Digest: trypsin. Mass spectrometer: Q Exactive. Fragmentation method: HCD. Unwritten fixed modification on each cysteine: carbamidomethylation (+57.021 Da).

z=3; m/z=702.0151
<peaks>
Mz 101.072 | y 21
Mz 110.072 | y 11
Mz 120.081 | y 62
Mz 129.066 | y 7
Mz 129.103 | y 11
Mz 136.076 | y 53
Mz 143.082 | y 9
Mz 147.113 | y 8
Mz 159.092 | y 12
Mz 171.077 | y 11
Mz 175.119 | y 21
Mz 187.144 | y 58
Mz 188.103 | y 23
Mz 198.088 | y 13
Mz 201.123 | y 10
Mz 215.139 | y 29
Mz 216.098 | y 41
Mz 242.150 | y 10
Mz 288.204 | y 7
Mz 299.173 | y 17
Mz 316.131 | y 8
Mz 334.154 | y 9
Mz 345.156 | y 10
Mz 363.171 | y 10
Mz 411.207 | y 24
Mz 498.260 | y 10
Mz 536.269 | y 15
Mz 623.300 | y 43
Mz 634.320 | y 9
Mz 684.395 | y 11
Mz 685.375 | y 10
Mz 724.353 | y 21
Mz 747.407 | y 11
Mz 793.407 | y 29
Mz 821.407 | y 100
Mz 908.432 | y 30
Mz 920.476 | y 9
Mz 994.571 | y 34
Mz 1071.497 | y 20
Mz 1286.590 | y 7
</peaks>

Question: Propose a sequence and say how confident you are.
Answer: TLFGTNLASQYDGLSSNTSK (confidence 90%)

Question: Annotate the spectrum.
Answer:
mz,ion
101.07,immonium Q
120.08,immonium F
129.10,y1-H2O
136.08,immonium Y
147.11,y1
187.14,a2
201.12,int LS
215.14,b2
299.17,int NLA
536.27,y5
623.30,y6
634.32,b6
747.41,b7
793.41,y8
908.43,y9
1071.50,y10
1286.59,y12
Probable second peptide in the scan: NTFWEVDGSM(ox)VPPEWHR, 3+, precursor 701.65. Ions: y1 175.12, b2 216.10, y3 498.26, y5 724.35, y6 821.41, y7 920.48